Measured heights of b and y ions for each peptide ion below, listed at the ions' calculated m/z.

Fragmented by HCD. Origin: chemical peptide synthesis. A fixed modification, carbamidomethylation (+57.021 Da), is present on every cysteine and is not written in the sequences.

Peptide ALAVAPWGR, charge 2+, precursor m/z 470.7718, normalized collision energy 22
175.119	5	y1
185.128	637	b2
232.140	12	y2
256.166	585	b3
258.140	70	y4^2
293.658	92	y5^2
343.193	19	y6^2
355.234	269	b4
378.711	108	y7^2
418.220	14	y3
426.271	192	b5
435.253	37	y8^2
515.273	879	y4
523.324	5	b6
586.310	958	y5
685.378	507	y6
709.403	3	b7
756.415	999	y7
869.499	5	y8

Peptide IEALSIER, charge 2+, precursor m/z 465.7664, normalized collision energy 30
175.119	94	y1
243.134	385	b2
304.162	28	y2
309.184	4	y5^2
314.171	148	b3
417.246	47	y3
427.255	4	b4
504.278	289	y4
617.362	197	y5
688.399	999	y6
817.441	427	y7

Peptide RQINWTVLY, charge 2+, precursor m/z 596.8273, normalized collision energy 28
182.081	186	y1
285.167	2	b2
295.165	361	y2
349.690	16	b5^2
394.234	11	y3
398.251	18	b3
400.214	72	b6^2
449.748	19	b7^2
495.281	5	y4
506.290	11	b8^2
512.294	38	b4
698.373	66	b5
799.421	208	b6
898.489	999	b7
1011.573	222	b8

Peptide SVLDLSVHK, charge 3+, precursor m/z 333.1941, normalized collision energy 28
147.113	177	y1
187.108	355	b2
284.172	813	y2
292.182	84	y5^2
349.695	105	y6^2
383.240	169	y3
406.237	139	y7^2
470.272	494	y4
583.356	661	y5
698.383	999	y6

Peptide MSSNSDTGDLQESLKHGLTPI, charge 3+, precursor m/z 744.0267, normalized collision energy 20
132.102	12	y1
219.080	438	b2
229.155	597	y2
306.112	41	b3
330.202	101	y3
420.155	94	b4
507.187	59	b5
611.843	24	y11^2
622.214	41	b6
668.385	28	y12^2
754.409	232	y14^2
804.933	215	y15^2
862.447	407	y16^2
878.546	22	y8
905.963	436	y17^2
950.939	69	b18^2
962.984	302	y18^2
1001.463	276	b19^2
1006.500	999	y19^2
1050.016	539	y20^2